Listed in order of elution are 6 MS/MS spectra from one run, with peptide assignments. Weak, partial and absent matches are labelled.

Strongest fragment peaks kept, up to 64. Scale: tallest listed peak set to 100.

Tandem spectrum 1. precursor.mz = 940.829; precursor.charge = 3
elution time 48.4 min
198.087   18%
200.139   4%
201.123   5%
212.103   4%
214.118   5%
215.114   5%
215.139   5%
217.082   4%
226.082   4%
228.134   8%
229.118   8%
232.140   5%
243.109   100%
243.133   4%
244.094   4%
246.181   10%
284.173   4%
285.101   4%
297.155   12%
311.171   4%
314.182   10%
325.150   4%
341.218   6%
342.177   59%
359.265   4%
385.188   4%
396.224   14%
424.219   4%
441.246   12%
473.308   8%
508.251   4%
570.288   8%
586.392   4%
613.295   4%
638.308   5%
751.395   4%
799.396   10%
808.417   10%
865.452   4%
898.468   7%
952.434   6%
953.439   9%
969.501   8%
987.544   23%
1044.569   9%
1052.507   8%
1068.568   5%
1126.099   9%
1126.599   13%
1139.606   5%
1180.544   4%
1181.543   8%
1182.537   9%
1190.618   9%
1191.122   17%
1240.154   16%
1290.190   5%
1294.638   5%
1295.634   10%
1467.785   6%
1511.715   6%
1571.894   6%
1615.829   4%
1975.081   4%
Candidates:
- [Carbamidomethyl]-ANVVEYNPGFTPNNRYVEILNIVK (confidence 0.35)
Assignments: 200.14 -> int LN-CO, 201.12 -> int VE-CO, 212.10 -> int NP, 214.12 -> int NV, 215.11 -> a2, 215.14 -> int EI-CO, 226.08 -> b2-NH3, 228.13 -> int LN, 229.12 -> int VE, 243.11 -> b2, 243.13 -> int EI, 246.18 -> y2, 314.18 -> a3, 325.15 -> b3-NH3, 341.22 -> int ILN, 342.18 -> b3, 359.27 -> y3, 424.22 -> b4-NH3, 441.25 -> b4, 473.31 -> y4, 570.29 -> b5, 586.39 -> y5, 987.54 -> y17++, 1044.57 -> y18++, 1052.51 -> b18-H2O++, 1126.10 -> y19++, 1126.60 -> y19++ isotope, 1190.62 -> y20++, 1191.12 -> y20++ isotope, 1240.15 -> y21++, 1571.89 -> y13

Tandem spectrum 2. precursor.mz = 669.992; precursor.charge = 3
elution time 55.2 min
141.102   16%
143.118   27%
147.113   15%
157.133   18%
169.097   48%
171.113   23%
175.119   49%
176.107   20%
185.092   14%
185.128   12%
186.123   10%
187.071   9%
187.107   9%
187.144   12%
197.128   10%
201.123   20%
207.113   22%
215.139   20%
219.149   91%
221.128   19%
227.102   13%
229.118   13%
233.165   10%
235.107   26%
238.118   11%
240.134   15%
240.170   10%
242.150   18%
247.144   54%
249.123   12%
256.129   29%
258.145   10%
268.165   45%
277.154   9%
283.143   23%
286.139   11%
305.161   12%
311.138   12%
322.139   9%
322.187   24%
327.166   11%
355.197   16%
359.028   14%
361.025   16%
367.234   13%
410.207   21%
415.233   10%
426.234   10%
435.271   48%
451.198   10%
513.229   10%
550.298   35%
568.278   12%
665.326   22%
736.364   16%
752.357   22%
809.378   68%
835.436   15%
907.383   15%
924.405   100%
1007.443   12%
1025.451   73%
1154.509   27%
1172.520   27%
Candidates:
- VFYASPAVFTN[Deamidated]GSDDIFR at M+1 (confidence 0.90)
Residues the ladder does not order: V1-F2, A4-S5, S13-D14
Assignments: 141.10 -> int PA-CO, 143.12 -> int AV-CO, 169.10 -> int PA, 171.11 -> int AV, 175.12 -> y1, 185.09 -> int SP, 201.12 -> int DI-CO, 207.11 -> int YA-CO, 219.15 -> a2, 221.13 -> int FT-CO, 229.12 -> int DI, 235.11 -> int YA, 238.12 -> int ASP-H2O, 247.14 -> b2, 249.12 -> int FT, 256.13 -> int ASP, 268.17 -> int PAV, 283.14 -> int FY-CO, 305.16 -> y2-NH3, 311.14 -> int FY, 322.14 -> int YAS, 322.19 -> y2, 327.17 -> int ASPA, 355.20 -> int SPAV, 410.21 -> b3, 415.23 -> int PAVF, 435.27 -> y3, 513.23 -> y9++, 550.30 -> y4, 568.28 -> b5, 665.33 -> b6, 736.36 -> b7, 752.36 -> y6, 809.38 -> y7, 835.44 -> b8, 907.38 -> y8-NH3, 924.41 -> y8, 1007.44 -> y9-H2O, 1025.45 -> y9, 1154.51 -> y10-H2O, 1172.52 -> y10

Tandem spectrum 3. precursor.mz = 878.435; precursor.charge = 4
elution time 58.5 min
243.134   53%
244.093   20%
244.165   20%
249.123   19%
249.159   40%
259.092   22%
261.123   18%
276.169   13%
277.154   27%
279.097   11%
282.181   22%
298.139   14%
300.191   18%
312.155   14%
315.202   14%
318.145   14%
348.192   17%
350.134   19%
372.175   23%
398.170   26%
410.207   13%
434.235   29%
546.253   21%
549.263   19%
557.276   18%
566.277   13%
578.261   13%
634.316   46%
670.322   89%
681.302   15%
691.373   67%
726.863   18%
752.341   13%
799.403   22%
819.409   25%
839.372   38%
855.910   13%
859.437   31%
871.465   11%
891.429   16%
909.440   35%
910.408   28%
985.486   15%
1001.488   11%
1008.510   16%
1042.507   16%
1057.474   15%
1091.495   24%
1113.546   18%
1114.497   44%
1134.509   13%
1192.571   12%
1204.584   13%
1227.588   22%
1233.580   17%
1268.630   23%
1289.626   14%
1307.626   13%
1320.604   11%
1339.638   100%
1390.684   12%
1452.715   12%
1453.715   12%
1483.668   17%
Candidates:
- LEFKTDNQDLFTFSLEEIPEAGWHLDASTR at M+1 (confidence 0.90)
Protein: tRNA (guanine-N(7)-)-methyltransferase (trmB, C7G965) | Residues: 148-177 | Residues the ladder does not order: L1-E2, F3-D9, F11-T12, F13-L15, E16-I18, P19-E20, H24-L25, A27-S28, T29-R30
Assignments: 243.13 -> b2, 276.17 -> y2, 298.14 -> int PEA, 348.19 -> int FSL, 372.18 -> int LEE, 434.24 -> y4, 546.25 -> b9++, 549.26 -> y5, 557.28 -> y10++, 670.32 -> y12++, 726.86 -> b12++, 799.40 -> y7, 855.91 -> y15++, 985.49 -> y8, 1042.51 -> y9, 1091.50 -> b9, 1113.55 -> y10, 1204.58 -> b10, 1339.64 -> y12, 1452.72 -> b12, 1453.72 -> b12 isotope

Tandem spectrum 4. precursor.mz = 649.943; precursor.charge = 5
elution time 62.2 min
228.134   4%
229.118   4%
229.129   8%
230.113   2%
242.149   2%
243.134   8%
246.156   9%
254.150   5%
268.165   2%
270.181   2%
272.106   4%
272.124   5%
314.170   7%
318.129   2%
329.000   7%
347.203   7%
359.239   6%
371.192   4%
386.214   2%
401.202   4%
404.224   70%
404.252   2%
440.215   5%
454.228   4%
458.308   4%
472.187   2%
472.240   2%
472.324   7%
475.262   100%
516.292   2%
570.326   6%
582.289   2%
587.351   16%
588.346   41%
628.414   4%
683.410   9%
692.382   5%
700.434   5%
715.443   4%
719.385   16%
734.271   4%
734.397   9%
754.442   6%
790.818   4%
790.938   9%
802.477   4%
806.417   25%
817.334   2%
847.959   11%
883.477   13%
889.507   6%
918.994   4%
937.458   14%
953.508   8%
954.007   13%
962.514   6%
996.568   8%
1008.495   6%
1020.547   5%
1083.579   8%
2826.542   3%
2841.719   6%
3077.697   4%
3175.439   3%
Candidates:
- AKLQEIAELKMPDLNAASLEAAMSMIAGTAR at M+1 (confidence 0.99)
Protein: Large ribosomal subunit protein uL11 (rplK, C7G6S6) | Residues: 103-133 | Residues the ladder does not order: A1-E5, E8-L9, K10-D13, L19-E20, A30-R31
Assignments: 228.13 -> int LN, 229.12 -> int DL, 229.13 -> y2-NH3, 230.11 -> int AAS, 242.15 -> int LQ, 243.13 -> int EI, 246.16 -> y2, 272.12 -> int EAA, 314.17 -> int EIA, 347.20 -> y3, 371.19 -> int LQE, 386.21 -> y4-H2O, 401.20 -> int ASLE, 404.22 -> y4, 440.22 -> int PDLN, 475.26 -> y5, 570.33 -> b5, 582.29 -> int PDLNAA, 588.35 -> y6, 683.41 -> b6, 719.39 -> y7, 734.40 -> b13++, 754.44 -> b7, 790.94 -> b14++, 806.42 -> y8, 847.96 -> b15++, 918.99 -> b17++, 937.46 -> y9, 953.51 -> b18-H2O++, 954.01 -> b18-NH3++, 962.51 -> b18++, 996.57 -> b9, 1008.50 -> y10, 1083.58 -> b20++

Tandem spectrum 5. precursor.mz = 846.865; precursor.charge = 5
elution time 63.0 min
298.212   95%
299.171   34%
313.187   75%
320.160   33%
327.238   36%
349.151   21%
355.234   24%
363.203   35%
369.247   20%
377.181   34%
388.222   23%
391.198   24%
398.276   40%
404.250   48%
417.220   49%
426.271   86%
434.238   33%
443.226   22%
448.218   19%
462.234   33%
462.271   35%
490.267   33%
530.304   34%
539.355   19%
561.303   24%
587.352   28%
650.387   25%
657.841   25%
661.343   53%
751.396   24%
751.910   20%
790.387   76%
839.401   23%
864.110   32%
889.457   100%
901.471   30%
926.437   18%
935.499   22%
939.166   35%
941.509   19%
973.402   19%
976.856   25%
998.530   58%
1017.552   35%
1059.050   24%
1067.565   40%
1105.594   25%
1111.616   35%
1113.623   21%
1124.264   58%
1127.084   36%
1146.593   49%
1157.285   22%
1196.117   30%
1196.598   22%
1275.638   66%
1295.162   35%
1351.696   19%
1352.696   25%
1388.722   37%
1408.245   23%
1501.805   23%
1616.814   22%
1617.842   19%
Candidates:
- IAIAGIGYVGLSNAILLAQHHEVTAVDIIEEKVEMINQR at M+2 (confidence 0.85)
- IAIAGIGYVGLSN[Deamidated]AILLAQHHEVTAVDIIEEKVEMINQR at M+1 (confidence 0.10)
The extra dalton could be deamidation or an isotope peak.
Residues the ladder does not order: I1-I3, G7-Y8, G10-L11, S12-A14, A18-H20, H21-V26, N37-R39
Assignments (first sequence): 298.21 -> b3, 299.17 -> int NAI, 313.19 -> int LAQ, 320.16 -> int GYV, 355.23 -> int IAGI, 369.25 -> b4, 377.18 -> int GYVG, 391.20 -> int GIGY, 398.28 -> a5, 417.22 -> y3, 426.27 -> b5, 530.30 -> y4, 539.36 -> b6, 661.34 -> y5, 751.40 -> y12++, 790.39 -> y6, 889.46 -> y7, 901.47 -> y23+++, 935.50 -> y16-H2O++, 939.17 -> y24+++, 976.86 -> y25+++, 1017.55 -> y8, 1067.57 -> y28+++, 1124.26 -> y30+++, 1127.08 -> y19++, 1146.59 -> y9, 1157.29 -> y31+++, 1275.64 -> y10, 1295.16 -> y22++, 1351.70 -> y23++, 1388.72 -> y11, 1408.25 -> y24++, 1501.81 -> y12, 1616.81 -> y13

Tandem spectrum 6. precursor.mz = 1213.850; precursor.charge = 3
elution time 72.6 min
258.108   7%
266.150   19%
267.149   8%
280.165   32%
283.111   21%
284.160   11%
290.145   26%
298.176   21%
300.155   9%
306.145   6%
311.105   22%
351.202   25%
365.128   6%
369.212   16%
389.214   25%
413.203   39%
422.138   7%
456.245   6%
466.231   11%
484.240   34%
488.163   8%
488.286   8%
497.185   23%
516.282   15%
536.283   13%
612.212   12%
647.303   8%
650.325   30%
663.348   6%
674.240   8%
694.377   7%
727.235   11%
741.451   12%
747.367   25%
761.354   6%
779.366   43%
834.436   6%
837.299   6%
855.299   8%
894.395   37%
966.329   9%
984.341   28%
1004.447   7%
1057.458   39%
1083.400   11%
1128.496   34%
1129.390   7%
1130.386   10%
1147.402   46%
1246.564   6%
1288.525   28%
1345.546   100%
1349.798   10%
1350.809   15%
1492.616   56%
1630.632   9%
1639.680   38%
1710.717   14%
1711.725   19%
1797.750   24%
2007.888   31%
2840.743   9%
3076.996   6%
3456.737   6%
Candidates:
- M[Oxidation]YWDDQEYPSVEAPLSAFFGC[Carbamidomethyl]AYDENFVDR at M+2 (confidence 0.99)
Residues the ladder does not order: M1-Y2, P9-A13, P14-L15, D29-R30
Assignments: 258.11 -> int QE, 266.15 -> int PSV-H2O, 280.17 -> int PLS-H2O, 283.11 -> a2, 284.16 -> int PSV, 290.15 -> y2, 298.18 -> int PLS, 300.16 -> int VEA, 306.15 -> int SAF, 311.11 -> b2, 365.13 -> int FGC[Carbamidomethyl], 369.21 -> int APLS, 389.21 -> y3, 413.20 -> int PSVE, 484.24 -> int PSVEA, 488.16 -> int DDQE, 497.19 -> b3, 516.28 -> int PLSAF, 536.28 -> y4, 612.21 -> b4, 650.33 -> y5, 663.35 -> int PLSAFF, 727.24 -> b5, 761.35 -> y6-H2O, 779.37 -> y6, 855.30 -> b6, 894.40 -> y7, 966.33 -> b7-H2O, 984.34 -> b7, 1004.45 -> y17++, 1057.46 -> y8, 1083.40 -> b8-CH4SO, 1128.50 -> y9, 1129.39 -> b8-H2O, 1130.39 -> b8-H2O isotope, 1147.40 -> b8, 1288.53 -> y10, 1345.55 -> y11, 1492.62 -> y12, 1630.63 -> b13, 1639.68 -> y13, 1710.72 -> y14, 1711.73 -> y14 isotope, 1797.75 -> y15, 2007.89 -> y17

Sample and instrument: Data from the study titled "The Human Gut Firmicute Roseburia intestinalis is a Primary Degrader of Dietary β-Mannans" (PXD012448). Sample species: Roseburia intestinalis L1-82. The digestion used trypsin. Measured on Q Exactive (HCD).